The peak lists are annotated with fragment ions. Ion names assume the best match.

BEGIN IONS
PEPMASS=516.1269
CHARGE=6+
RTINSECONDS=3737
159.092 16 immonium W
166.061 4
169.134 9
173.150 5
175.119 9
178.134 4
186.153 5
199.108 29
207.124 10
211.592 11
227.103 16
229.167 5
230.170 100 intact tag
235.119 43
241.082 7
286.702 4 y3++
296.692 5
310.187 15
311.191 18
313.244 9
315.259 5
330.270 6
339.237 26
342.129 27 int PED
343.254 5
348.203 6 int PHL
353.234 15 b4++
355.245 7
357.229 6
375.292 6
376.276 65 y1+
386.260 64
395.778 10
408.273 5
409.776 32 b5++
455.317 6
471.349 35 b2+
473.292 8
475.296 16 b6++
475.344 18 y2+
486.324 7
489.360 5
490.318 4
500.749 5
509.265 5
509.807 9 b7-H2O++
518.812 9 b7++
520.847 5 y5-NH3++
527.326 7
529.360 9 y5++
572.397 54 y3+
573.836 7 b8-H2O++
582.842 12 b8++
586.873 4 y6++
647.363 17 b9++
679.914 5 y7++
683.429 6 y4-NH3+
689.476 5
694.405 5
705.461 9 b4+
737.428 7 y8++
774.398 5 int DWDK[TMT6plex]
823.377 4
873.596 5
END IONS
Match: IK[TMT6plex]PHLMSQEVPEDWDK[TMT6plex]QPVK[TMT6plex]
How sure: almost certain, 99%
Modifications: a TMT 6/10/11-plex tag on K2, a TMT 6/10/11-plex tag on K16 and a TMT 6/10/11-plex tag on K20
Calculated mass: 3090.7145 Da
Mass error: +1.1 ppm
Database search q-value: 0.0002
Protein: Protein disulfide-isomerase (P4hb, P09103)
Position in protein: 353-372
Species: Mus musculus
Neutral mass: 3090.718 Da
Residues whose order the peaks leave open: I1-K2, P3-H4, V10-E12, K16-Q17

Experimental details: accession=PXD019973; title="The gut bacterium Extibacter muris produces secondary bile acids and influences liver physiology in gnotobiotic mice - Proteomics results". Species of origin: Mus musculus. Experimental condition: material: liver. Protein digestion was performed with trypsin. Mass spectrometer used: Q Exactive HF.